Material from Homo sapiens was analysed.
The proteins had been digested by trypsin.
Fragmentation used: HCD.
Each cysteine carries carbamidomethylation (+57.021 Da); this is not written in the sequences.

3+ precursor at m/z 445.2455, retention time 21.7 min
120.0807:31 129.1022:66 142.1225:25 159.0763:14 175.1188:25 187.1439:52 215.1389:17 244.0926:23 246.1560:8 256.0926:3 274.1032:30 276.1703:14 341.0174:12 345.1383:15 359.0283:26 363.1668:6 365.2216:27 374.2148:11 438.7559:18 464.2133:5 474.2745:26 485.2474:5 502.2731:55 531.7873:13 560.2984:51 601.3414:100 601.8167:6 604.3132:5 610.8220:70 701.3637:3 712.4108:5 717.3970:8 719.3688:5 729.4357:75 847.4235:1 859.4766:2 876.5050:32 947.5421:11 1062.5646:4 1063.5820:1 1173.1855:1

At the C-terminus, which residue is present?
Arginine, i.e. R.

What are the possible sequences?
{"ITGDAFKVQQAR": "confident, 99%"}

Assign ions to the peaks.
601.3414 (y5); 729.4357 (y6); 610.8220 (y11^2); 502.2731 (y4); 187.1439 (a2); 560.2984 (y10^2); 876.5050 (y7); 120.0807 (Imm-F); 274.1032 (int TGD); 365.2216 (y6^2); 474.2745 (y8^2); 175.1188 (y1); 244.0926 (int GDA); 438.7559 (y7^2); 215.1389 (b2); 345.1383 (int TGDA); 276.1703 (int FK); 159.0763 (int TG); 531.7873 (y9^2); 374.2148 (y3); 947.5421 (y8); 246.1560 (y2); 601.8167 (y11-18^2); 712.4108 (y6-17); 485.2474 (y4-17); 1062.5646 (y9); 256.0926 (int TGD-18); 859.4766 (y7-17)

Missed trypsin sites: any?
1 skipped, after K7.

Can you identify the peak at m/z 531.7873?
Peak m/z 531.7873 -> y9^2: the last 9 residues (DAFKVQQAR), charge 2+.

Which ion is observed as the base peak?
The m/z 601.3414 peak is y5, meaning the last 5 residues (VQQAR), charge 1+.

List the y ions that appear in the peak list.
y1, y2, y3, y4, y5, y6, y7, y8, y9, y10 and y11.